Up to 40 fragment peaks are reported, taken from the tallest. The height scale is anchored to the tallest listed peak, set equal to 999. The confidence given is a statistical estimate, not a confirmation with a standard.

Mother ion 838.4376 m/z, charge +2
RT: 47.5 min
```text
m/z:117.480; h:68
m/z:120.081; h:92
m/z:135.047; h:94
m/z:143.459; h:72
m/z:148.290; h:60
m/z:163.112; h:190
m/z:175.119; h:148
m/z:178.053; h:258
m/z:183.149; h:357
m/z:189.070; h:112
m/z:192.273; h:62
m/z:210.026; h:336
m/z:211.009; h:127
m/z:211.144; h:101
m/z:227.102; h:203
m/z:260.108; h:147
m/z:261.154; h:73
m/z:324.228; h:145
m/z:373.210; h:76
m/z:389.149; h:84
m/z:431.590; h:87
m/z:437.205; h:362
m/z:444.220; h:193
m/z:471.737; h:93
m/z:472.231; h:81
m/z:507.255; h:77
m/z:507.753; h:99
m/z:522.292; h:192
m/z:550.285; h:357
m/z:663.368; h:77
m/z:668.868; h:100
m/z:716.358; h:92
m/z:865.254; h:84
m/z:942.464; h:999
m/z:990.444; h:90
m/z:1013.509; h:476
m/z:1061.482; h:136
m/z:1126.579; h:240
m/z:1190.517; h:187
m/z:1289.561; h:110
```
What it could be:
1) [Gln->pyro-Glu]-QVEPLLAPEGSKPGDR	secure
Modified residues: cyclisation to pyroglutamate on the N-terminus
Elemental formula: C73H118N20O25
Share of listed intensity explained: 61%
Bonds covered: 8 of 15
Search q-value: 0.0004
Stretches of unproven order: Q1-E3, P8-E9, G10-K12, P13-D15
Annotated peaks:
mz,ion
175.12,y1
183.15,int(PL-28)
211.14,int(PL)
227.10,int(EP)
324.23,int(PLL)
437.21,b4
444.22,y4
471.74,y9^2
507.26,y10^2
522.29,a5
550.29,b5
663.37,b6
668.87,y13^2
716.36,y7
942.46,y9
1013.51,y10
1126.58,y11

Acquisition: The protein sample was treated with trypsin for digestion. Spectra were acquired by HCD fragmentation; the instrument was Q Exactive.